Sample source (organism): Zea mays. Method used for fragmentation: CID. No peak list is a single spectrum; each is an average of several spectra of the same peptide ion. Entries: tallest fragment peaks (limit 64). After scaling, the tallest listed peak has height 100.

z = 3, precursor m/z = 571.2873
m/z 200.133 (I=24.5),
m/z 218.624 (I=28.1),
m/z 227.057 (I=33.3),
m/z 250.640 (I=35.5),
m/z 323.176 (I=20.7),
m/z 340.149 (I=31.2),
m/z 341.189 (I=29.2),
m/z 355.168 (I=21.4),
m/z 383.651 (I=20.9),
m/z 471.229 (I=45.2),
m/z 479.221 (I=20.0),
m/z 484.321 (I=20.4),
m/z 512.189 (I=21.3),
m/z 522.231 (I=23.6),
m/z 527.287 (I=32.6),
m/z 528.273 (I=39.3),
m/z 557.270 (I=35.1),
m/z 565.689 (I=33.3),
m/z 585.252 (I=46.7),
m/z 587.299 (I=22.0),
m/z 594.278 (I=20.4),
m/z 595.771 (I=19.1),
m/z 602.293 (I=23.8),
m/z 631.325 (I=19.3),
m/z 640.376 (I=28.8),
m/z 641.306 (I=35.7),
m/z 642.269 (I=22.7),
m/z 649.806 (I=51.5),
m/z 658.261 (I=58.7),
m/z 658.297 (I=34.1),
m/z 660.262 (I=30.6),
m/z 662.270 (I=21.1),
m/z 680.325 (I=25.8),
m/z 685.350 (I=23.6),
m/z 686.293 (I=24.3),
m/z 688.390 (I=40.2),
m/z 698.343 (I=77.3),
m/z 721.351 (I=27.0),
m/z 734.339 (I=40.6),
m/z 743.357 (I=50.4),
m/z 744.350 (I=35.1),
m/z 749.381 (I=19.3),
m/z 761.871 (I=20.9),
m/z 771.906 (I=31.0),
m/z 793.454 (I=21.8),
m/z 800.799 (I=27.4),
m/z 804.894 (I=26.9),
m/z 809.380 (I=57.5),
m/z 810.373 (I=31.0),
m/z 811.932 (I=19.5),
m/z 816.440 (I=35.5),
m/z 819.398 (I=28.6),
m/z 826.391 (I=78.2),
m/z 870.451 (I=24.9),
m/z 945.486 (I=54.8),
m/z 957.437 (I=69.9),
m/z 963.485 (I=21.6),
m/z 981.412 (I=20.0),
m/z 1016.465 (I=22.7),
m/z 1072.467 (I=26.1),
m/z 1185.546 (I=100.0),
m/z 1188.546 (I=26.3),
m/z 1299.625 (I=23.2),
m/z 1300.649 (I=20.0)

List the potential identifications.
NIWLLDMQIDEHGK, probability 99%

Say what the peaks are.
200.133: a2
323.176: y3-H2O
341.189: y3
479.221: y8++
527.287: b4
528.273: int. WLLD
585.252: y5
640.376: b5
641.306: y11-NH3++
649.806: y11++
680.325: y6-H2O
698.343: y6
734.339: y12-NH3++
809.380: y7-NH3
810.373: y7-NH3 isotope
826.391: y7
957.437: y8
1072.467: y9
1185.546: y10

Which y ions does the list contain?
y3, y5, y6, y7, y8, y9, y10 and y11.

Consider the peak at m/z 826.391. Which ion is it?
What appears at m/z 826.391 is y7, namely the last 7 residues (QIDEHGK), charge 1+.

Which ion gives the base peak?
The annotation at m/z 1185.546 is y10, which stands for the last 10 residues (LDMQIDEHGK), charge 1+.

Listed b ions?
b4 and b5.